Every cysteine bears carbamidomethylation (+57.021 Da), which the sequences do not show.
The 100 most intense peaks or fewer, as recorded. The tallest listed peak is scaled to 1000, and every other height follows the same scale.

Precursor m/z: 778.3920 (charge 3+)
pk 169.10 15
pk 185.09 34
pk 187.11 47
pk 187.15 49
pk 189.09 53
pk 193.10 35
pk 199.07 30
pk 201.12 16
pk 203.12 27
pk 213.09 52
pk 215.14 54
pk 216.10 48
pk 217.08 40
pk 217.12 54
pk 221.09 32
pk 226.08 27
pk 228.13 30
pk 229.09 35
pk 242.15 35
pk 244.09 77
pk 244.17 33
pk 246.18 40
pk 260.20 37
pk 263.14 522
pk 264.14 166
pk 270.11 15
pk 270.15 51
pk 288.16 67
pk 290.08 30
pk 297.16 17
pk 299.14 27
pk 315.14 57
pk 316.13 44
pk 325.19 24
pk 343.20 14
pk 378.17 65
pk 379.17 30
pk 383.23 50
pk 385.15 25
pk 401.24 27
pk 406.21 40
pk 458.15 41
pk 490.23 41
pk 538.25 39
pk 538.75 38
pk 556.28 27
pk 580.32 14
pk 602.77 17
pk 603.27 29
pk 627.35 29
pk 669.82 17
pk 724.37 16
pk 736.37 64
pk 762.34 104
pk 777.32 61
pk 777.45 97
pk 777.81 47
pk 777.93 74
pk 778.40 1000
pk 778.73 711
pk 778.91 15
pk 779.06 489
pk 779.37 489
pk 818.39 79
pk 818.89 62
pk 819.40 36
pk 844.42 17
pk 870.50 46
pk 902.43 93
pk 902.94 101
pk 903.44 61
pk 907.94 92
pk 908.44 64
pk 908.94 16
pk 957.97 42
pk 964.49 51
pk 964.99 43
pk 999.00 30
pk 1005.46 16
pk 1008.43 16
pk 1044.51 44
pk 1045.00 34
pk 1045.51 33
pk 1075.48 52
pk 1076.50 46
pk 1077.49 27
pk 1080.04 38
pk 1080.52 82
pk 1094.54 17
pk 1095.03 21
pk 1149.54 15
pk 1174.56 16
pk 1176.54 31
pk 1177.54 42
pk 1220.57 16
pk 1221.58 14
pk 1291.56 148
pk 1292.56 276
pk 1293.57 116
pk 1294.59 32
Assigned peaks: y2 at 246.18, y3 at 406.21, y10(2+) at 580.32, b5 at 627.35, b10 at 1174.56, b16(2+) at 907.94, b17(2+) at 964.49, b18(2+) at 1044.51, y16-H2O(2+) at 902.43, parent(3+) at 778.40, y16-H2O(2+) iso1 at 902.94, y16-H2O(2+) iso2 at 903.44, b16(2+) iso1 at 908.44, b16(2+) iso2 at 908.94, b17(2+) iso1 at 964.99, b18(2+) iso1 at 1045.00, b18(2+) iso2 at 1045.51
ID: ILREDMTEADRGELGQICVK (prob. 90%)
Calculated mass: 2332.1515 Da
Error: +1.1 ppm
Share of listed intensity explained: 23%
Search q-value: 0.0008
Source protein: Acyl-CoA synthetase short-chain family member 3, mitochondrial (NEMVEDRAFT_v1g158601, A7RH51)
Residues: 480-499
Organism: Nematostella vectensis
Precursor neutral mass: 2332.154 Da
Residues the ladder does not order: I1-D5, M6-D10, R11-Q16, V19-K20

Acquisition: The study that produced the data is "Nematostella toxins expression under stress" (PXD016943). Sample species: Nematostella vectensis. Experimental condition: material: whole polyps (3 females pooled); strain: North Carolina population; treatment: control (20 °C, normal conditions). The digest was prepared with trypsin. MS2 spectra: HCD, acquired on Q Exactive.